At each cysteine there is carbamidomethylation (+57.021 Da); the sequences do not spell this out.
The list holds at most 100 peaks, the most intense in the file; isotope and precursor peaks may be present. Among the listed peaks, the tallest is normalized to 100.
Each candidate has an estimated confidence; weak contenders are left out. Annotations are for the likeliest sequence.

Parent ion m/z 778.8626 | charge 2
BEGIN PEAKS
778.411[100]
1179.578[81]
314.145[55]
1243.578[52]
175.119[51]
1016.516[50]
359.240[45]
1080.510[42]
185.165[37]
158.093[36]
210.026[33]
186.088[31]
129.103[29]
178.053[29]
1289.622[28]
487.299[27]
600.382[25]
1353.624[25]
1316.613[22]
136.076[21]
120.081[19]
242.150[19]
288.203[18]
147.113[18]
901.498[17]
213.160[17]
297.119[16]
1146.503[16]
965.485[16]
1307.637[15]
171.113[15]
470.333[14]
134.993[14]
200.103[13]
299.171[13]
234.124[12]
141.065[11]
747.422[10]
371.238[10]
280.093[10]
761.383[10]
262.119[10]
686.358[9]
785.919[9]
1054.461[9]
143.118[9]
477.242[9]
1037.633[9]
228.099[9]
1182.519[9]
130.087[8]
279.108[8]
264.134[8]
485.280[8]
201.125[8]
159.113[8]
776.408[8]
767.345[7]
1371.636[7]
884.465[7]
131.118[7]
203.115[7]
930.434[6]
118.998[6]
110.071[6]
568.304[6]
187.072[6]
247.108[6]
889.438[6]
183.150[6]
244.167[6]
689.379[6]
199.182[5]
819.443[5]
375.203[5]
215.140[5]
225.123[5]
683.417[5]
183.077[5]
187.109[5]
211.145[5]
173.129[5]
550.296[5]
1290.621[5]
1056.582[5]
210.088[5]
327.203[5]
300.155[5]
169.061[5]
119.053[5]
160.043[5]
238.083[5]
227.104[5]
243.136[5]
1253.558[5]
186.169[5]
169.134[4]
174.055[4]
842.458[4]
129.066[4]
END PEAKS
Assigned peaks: F immonium (120.081), Y immonium (136.076), y1-NH3 (158.093), y1 (175.119), a2 (234.124), b2 (262.119), b3 (375.203), y5 (767.345), y8 (1054.461), y9 (1182.519)
Proposed sequence: NFIQTADWEYNR (90%)
Calculated monoisotopic mass: 1555.7056 Da; Precursor error: +3.3 ppm; Explained intensity: 12%; Bond coverage: 5 of 11; Species: Saccharomyces cerevisiae

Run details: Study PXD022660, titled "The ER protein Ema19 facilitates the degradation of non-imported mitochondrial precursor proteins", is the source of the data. Organisms in this study: Chlamydomonas reinhardtii and Saccharomyces cerevisiae. The study asks how the ER membrane protein Ema19 affects the fate of mitochondrial precursor proteins that fail to be imported in yeast. Yeast grown in full glucose medium, glass-bead lysis, GFP-Trap pull-down, on-bead trypsin digest, C18 stage tips; 30 cm C18 column, 90 min gradient, Q Exactive HF, data-dependent top15 HCD. Sample details: material: cell lysate; medium: full medium with 2% glucose; extract: GFP-Trap co-immunoprecipitation, on-bead tryptic digest. The protease here was trypsin. The instrument was Q Exactive HF. The software merged each recognised isotope cluster into one peak at charge 1.